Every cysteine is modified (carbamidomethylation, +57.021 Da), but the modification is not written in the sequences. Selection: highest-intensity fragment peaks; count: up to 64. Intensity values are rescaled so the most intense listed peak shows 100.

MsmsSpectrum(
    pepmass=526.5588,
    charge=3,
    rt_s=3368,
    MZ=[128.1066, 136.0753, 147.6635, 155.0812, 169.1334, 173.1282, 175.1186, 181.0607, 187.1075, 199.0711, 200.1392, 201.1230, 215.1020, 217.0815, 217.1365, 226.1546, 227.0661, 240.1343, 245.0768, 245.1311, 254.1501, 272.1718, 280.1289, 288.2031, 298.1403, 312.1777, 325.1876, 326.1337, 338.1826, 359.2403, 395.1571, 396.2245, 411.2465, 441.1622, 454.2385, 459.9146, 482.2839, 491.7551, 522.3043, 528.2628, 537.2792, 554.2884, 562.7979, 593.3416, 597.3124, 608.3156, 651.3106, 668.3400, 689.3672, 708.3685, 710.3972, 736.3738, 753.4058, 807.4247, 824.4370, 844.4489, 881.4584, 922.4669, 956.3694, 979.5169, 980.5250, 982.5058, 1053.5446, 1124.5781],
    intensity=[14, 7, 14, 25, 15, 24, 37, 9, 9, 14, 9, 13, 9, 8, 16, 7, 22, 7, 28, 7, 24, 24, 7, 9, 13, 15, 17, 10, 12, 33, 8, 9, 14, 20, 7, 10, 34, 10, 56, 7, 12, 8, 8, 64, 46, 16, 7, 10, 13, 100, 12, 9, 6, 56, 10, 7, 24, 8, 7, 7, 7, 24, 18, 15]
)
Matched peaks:
- 175.12: y1+
- 338.18: y2+
- 956.37: y7+
- 200.14: a2+
- 136.08: Y immonium
Peptide call: NIAGEHSDWDDYR, 90%
Calculated mass: 1576.6542 Da
Share of listed intensity explained: 6%
Backbone bonds with an ion: 3 of 12
Protein: F420H(2)-dependent reductase Rv1155 (Rv1155, O06553)
Species: Mycobacterium tuberculosis
Precursor neutral mass: 1576.655 Da
Order not fixed by the main ion series: N1-H6, S7-D11
Another precursor seems to contribute: VTPGVAATGNLDAVHR/3 at m/z 526.62, with b2+ 201.12, y2+ 312.18, y3+ 411.25, y4+ 482.28, y5+ 597.31, y6+ 710.40, y7+ 824.44, y8+ 881.46, y9+ 982.51, y10+ 1053.54, y11+ 1124.58

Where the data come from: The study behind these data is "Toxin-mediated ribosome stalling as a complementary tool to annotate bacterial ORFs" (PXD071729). Material from Mycobacterium tuberculosis H37Rv was analysed. The digesting enzyme was trypsin. Instrument for these spectra: Orbitrap Eclipse.